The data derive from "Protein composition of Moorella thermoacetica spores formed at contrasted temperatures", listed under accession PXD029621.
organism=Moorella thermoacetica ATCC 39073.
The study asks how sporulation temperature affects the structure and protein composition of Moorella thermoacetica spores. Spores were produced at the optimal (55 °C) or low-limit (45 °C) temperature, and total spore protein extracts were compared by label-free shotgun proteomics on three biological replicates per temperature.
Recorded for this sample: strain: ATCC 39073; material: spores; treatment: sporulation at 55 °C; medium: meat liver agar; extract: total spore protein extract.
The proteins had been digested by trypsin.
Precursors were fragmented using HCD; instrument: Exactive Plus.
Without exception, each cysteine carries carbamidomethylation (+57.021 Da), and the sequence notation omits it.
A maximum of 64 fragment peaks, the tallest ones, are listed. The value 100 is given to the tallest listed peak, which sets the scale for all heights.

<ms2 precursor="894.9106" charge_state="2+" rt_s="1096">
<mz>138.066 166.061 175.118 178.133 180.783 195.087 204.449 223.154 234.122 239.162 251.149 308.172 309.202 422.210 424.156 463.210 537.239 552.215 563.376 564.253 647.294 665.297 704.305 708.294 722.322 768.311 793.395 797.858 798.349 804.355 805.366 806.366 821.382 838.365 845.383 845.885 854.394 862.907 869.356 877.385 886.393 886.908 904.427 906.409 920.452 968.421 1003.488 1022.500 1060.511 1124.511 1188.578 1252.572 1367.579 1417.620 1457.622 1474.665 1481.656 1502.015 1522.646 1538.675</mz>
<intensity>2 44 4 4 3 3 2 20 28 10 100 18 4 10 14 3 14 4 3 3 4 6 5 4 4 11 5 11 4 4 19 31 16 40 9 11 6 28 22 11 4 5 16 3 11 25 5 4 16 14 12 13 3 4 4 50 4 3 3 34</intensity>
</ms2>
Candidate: IHGNDQGVVTGM(ox)TCQR [high]
Chemical formula: C70H117N25O26S2
Monoisotopic mass: 1787.8043 Da
Precursor mass error: +1.3 ppm
Intensity explained: 74%
Backbone bonds with an ion: 13 of 15
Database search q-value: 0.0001
Matched peaks: y1 +R at 175.118; y3 +CQ at 463.210; y4 +T at 564.253; y6 +GM(ox) at 768.311; y7 +T at 869.356; y8 +V at 968.421; y10 +GV at 1124.511; y11 +Q at 1252.572; y12 +D at 1367.579; y13 +N at 1481.656; y14 +G at 1538.675; y15 2+ +H at 838.365; b2 +IH at 251.149; b3 +G at 308.172; b4 +N at 422.210; b5 +D at 537.239; b6 +Q at 665.297; b7 +G at 722.322; b8 +V at 821.382; b9 +V at 920.452; y8-CH4SO at 904.427; y11-CH4SO at 1188.578; y14-CH4SO at 1474.665; y15-CH4SO 2+ at 806.366; b6-H2O at 647.294; b7-H2O at 704.305; b8-NH3 at 804.355; b10-H2O at 1003.488; b11-H2O at 1060.511; a2 at 223.154; a8 at 793.395; precursor-CH4SO 2+ at 862.907; precursor-NH3 2+ at 886.393; internal HG at 195.087; internal HGND at 424.156